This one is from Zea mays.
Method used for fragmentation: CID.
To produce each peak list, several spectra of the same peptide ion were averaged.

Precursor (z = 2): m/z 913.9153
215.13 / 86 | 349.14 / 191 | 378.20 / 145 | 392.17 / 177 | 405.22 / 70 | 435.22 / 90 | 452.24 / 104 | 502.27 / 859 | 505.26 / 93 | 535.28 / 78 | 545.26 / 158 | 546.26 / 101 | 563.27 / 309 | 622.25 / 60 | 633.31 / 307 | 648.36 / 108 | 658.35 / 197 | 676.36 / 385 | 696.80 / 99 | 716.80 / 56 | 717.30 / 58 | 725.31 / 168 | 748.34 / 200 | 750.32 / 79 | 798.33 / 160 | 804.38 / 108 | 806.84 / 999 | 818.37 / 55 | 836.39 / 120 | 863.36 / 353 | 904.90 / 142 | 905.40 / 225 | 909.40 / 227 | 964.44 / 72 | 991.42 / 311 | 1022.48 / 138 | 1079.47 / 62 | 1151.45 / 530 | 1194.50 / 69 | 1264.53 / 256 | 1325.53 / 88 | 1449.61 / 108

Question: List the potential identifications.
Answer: TIYGQLC(cam)QDDMPMVR (0.99)

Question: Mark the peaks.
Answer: y3+ 405.22, y4+ 502.27, y5+ 633.31, y6+ 748.34, y7+ 863.36, y8+ 991.42, y9+ 1151.45, y10+ 1264.53, y11++ 696.80, y12+ 1449.61, y12++ 725.31, y13++ 806.84, b2+ 215.13, b3+ 378.20, b4+ 435.22, b5+ 563.27, b6+ 676.36, b7+ 836.39, b8+ 964.44, b9+ 1079.47, b10+ 1194.50, b11+ 1325.53, y12-NH3++ 716.80, y13-NH3++ 798.33, b5-H2O+ 545.26, b6-H2O+ 658.35, b7-H2O+ 818.37, a5+ 535.28, a6+ 648.36, precursor-H2O++ 904.90, precursor-NH3++ 905.40, internal-YGQ 349.14, y12-NH3++ isotope 717.30

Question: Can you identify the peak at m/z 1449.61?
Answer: m/z 1449.61, ion y12+, the last 12 residues (GQLCQDDMPMVR), charge 1+.